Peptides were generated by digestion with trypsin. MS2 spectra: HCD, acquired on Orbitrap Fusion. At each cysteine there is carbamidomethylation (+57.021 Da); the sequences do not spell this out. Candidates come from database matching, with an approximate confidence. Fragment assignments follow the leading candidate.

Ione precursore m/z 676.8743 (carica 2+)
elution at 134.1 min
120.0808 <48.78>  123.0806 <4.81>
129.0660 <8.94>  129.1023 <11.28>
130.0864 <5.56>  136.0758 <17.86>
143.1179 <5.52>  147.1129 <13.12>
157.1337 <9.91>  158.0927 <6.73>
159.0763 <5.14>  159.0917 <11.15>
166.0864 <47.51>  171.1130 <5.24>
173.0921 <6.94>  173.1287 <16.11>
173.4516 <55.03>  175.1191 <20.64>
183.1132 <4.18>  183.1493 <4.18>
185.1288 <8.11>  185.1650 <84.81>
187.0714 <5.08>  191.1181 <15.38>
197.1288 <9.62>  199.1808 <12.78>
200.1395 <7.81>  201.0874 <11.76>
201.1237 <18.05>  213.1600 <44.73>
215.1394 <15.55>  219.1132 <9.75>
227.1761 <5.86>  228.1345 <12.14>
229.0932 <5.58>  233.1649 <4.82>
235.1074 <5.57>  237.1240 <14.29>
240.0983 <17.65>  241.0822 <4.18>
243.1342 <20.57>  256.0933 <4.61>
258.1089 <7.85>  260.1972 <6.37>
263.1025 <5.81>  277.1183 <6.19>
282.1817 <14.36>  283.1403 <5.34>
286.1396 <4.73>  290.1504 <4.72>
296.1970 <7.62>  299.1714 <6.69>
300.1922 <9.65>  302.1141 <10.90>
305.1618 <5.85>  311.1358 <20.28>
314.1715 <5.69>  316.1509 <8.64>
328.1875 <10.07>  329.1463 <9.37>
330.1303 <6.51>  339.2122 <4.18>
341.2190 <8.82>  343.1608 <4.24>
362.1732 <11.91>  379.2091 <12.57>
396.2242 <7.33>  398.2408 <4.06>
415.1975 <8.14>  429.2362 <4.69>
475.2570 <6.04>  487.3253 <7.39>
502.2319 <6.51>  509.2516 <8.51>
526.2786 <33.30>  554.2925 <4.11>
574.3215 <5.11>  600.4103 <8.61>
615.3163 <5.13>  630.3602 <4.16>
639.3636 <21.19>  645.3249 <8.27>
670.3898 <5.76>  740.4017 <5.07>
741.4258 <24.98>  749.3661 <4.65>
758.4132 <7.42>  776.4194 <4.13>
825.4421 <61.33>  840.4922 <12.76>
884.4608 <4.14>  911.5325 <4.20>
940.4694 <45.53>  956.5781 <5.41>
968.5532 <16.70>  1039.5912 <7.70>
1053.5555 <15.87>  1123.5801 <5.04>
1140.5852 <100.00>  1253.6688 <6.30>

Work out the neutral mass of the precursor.
1351.734 Da [(m/z − 1.00728) × 2].

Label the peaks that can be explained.
ion	m/z
y1 +R	175.1191
y3 +GF	379.2091
y4 +F	526.2786
y5 +L	639.3636
y6 +W	825.4421
y7 +D	940.4694
y8 +L	1053.5555
y9 +S	1140.5852
y10 +L	1253.6688
b2 +VL	213.1600
b3 +S	300.1922
y1-17	158.0927
y2-17	305.1618
y4-17	509.2516
b3-18	282.1817
a2	185.1650
int. LS-28	173.1287
int. LS-18	183.1132
int. LS	201.1237
int. DW	302.1141
int. SLD	316.1509
int. LDW	415.1975
int. LSLD	429.2362
int. SLDW	502.2319
imm F	120.0808
imm W	159.0917

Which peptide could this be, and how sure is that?
VLSLDWLFGFR
ID confidence: 99%
Apparently also in the isolation window: LVDFVTTVLEAF [z=2] - y1 166.0864, y2 237.1240, b3 328.1875, b4 475.2570, b5 574.3215, b7 776.4194